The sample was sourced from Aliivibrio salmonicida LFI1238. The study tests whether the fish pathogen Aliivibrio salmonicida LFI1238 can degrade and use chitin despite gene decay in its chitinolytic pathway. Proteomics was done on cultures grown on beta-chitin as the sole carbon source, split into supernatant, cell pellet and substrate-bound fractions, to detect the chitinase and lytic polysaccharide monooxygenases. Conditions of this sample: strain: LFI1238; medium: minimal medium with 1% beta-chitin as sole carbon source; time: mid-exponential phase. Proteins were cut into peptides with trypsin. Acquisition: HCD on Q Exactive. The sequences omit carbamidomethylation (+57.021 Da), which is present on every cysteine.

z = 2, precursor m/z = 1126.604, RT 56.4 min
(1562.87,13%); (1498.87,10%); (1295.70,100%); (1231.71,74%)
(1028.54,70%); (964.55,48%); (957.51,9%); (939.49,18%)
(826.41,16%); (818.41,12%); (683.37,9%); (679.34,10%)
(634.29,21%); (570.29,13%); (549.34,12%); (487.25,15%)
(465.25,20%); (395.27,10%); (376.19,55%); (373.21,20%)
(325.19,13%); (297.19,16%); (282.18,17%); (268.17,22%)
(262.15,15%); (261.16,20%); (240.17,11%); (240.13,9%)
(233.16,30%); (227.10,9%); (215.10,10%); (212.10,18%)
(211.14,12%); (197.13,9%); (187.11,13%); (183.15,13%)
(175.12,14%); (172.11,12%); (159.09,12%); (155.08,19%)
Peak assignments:
373.21: y3 +PEK
487.25: y4 +N
634.29: y5 +M[Oxidation]
818.41: y7 +AI
1028.54: y9 +PL
1295.70: y12 +PGI
1562.87: y15 +PGL
261.16: b2 +FI
376.19: b3 +D
957.51: b10
570.29: y5-CH4SO
683.37: y6-CH4SO
964.55: y9-CH4SO
1231.71: y12-CH4SO
1498.87: y15-CH4SO
826.41: b9-H2O
939.49: b10-H2O
233.16: a2
155.08: int GP
183.15: int LP-CO
187.11: int DV-CO
211.14: int LP
212.10: int NP
215.10: int DV
227.10: int PE
268.17: int PGL
282.18: int PLA
325.19: int GPGL
395.27: int IPLA
549.34: int PGIPLA
Sequence: FIDVGTGPGLPGIPLAIM[Oxidation]NPEK (probable, 90%)
PTMs: oxidation on M18
Elemental formula: C103H166N24O30S
Theoretical neutral mass: 2251.1922 Da
Explained intensity: 85%
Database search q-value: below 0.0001
Organism: Aliivibrio salmonicida
Stretches of unproven order: F1-I2, V4-G7, P8-L10, P11-I13, P14-L15, A16-I17, P20-K22